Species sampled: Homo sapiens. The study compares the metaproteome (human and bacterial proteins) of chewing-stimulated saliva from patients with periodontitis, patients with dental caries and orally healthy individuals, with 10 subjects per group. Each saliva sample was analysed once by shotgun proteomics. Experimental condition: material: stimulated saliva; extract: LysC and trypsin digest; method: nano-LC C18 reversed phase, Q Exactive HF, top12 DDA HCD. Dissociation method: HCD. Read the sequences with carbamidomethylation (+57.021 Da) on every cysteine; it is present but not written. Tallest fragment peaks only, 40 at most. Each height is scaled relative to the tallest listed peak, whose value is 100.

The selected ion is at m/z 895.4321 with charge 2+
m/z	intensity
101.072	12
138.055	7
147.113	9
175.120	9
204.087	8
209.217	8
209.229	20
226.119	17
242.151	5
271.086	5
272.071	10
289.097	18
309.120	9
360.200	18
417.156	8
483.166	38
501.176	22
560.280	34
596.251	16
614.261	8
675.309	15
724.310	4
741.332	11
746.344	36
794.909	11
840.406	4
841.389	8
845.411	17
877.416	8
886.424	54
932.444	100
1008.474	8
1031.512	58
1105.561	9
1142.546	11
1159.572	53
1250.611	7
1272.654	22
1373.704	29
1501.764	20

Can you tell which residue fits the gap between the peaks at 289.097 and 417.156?
Gap of 128.059 observed, consistent with residue mass 128.059 for glutamine (Q).

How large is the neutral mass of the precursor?
1788.850 Da, calculated as (m/z − 1.00728) × 2.

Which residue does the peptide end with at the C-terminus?
G, that is, glycine.

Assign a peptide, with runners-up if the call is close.
QCQTLQVSVADAEQRG 99%

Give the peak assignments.
- y3, 360.200
- y5, 560.280
- y6, 675.309
- y7, 746.344
- y8, 845.411
- y9, 932.444
- y10, 1031.512
- y11, 1159.572
- y12, 1272.654
- y13, 1373.704
- y14, 1501.764
- b2, 289.097
- b3, 417.156
- y11-NH3, 1142.546
- b2-H2O, 271.086
- b2-NH3, 272.071
- b4-NH3, 501.176
- b5-NH3, 614.261
- b6-H2O, 741.332
- b7-H2O, 840.406
- b7-NH3, 841.389
- a1, 101.072
- parent-H2O++, 886.424
- int LQ, 242.151

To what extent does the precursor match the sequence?
Theoretical m/z = 895.4285, thus error = +4.0 ppm.

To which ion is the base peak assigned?
Peak m/z 932.444 -> y9: the last 9 residues (SVADAEQRG), charge 1+.

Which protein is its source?
Keratin, type II cytoskeletal 4 (KRT4, P19013), residues 375 to 390.